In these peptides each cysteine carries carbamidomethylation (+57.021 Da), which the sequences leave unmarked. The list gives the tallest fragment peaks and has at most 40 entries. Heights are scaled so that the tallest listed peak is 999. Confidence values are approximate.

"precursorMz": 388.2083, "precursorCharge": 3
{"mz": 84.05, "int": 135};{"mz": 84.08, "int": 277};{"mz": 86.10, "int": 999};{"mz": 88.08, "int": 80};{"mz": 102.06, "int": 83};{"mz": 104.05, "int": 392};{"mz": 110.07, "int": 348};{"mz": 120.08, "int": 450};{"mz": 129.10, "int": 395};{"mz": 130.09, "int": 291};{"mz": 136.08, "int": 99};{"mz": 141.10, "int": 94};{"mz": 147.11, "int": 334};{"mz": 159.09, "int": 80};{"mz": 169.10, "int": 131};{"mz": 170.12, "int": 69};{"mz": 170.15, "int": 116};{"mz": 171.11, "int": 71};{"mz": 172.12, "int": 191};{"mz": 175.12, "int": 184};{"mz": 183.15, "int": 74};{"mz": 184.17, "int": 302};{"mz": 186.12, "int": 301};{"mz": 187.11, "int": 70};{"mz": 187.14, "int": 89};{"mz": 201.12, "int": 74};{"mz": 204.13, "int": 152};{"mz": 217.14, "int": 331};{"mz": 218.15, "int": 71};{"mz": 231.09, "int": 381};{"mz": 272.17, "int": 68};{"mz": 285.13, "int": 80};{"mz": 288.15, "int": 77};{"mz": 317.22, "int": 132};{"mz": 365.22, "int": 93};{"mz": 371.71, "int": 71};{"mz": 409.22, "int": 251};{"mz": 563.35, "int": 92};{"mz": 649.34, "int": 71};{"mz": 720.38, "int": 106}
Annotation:
  84.08 imm(K-NH3)
  86.10 imm(L/I)
  104.05 imm(M)
  110.07 imm(H)
  120.08 imm(F)
  129.10 y1-H2O+
  130.09 y1-NH3+
  141.10 internal-PA-CO
  147.11 y1+
  169.10 internal-PA
  201.12 y2-NH3+
  217.14 a2+
  218.15 y2+
  285.13 internal-FH
  365.22 y3+
  409.22 y7++
  649.34 y5+
  720.38 y6+
Suggested sequence: MLTPAFHFAK (confidence 99%)
Formula: C56H83N13O12S
Theoretical neutral mass: 1161.6005 Da
Protein match: Cytochrome P450 (cyp-29a2, G5EC97)
Residues: 138-147
Order not fixed by the main ion series: M1-T3, F6-H7

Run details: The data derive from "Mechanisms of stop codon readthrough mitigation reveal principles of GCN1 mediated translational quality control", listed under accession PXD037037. Species listed for the study: Caenorhabditis elegans and Homo sapiens. The protease here was trypsin. Mass spectrometer Q Exactive HF, fragmentation HCD.